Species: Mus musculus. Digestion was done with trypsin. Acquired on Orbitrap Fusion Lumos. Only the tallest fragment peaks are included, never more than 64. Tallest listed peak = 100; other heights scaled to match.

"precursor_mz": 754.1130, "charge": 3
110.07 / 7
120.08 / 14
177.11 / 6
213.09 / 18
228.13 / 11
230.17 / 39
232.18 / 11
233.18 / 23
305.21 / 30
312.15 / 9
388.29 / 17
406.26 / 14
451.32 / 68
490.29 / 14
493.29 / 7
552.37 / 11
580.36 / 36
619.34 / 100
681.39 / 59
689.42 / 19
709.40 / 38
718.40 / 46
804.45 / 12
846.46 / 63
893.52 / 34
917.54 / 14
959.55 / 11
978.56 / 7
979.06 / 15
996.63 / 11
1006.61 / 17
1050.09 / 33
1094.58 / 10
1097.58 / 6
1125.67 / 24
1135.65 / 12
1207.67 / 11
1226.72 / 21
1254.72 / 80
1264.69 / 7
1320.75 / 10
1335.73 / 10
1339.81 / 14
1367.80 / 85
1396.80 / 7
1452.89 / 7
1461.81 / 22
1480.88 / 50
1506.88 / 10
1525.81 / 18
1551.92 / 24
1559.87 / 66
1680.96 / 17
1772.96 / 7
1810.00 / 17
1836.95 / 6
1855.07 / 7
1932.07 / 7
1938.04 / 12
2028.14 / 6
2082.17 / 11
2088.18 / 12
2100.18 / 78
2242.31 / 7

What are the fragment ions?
[(451.32, "y1"), (580.36, "y2"), (709.40, "y3"), (893.52, "y5"), (1006.61, "y6"), (1135.65, "y7"), (1264.69, "y8"), (1335.73, "y9"), (1855.07, "y11"), (406.26, "b1"), (493.29, "b2"), (996.63, "b4"), (1125.67, "b5"), (1254.72, "b6"), (1367.80, "b7"), (1480.88, "b8"), (1551.92, "b9"), (1680.96, "b10"), (1810.00, "b11"), (1226.72, "a6"), (1339.81, "a7"), (1452.89, "a8"), (305.21, "whole tag")]

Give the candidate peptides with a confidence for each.
[TMTpro]-TSK[TMTpro]AEELLAEEK[TMTpro], 0.99

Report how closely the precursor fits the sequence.
m/z calculated: 754.1121. Resulting error: +1.2 ppm.